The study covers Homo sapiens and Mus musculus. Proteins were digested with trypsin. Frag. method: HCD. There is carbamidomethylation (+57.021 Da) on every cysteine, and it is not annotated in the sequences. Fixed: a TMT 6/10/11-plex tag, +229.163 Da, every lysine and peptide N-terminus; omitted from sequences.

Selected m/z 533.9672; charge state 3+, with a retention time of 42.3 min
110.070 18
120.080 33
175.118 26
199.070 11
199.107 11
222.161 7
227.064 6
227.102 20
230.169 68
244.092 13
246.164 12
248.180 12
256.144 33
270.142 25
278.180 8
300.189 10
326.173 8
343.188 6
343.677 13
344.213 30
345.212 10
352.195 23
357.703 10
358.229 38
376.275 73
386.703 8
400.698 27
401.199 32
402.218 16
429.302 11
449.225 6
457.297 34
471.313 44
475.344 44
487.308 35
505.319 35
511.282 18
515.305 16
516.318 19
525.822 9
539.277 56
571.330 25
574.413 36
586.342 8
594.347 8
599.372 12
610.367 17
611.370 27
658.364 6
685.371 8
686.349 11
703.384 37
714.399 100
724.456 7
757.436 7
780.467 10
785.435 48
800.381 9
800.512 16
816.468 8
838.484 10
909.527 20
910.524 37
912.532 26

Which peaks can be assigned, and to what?
110.07  imm. H
120.08  imm. F
230.17  whole tag
270.14  b3^2
326.17  PEV internal
343.68  b4^2
376.28  y1
400.70  b5^2
402.22  b2
449.23  b6^2
475.34  y2
511.28  a3
539.28  b3
574.41  y3
686.35  b4
800.38  b5
800.51  y5

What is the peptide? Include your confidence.
DGHFNPEVVK
Posterior probability: 0.99
Other possibilities: none

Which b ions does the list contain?
b2, b3, b4, b5 and b6.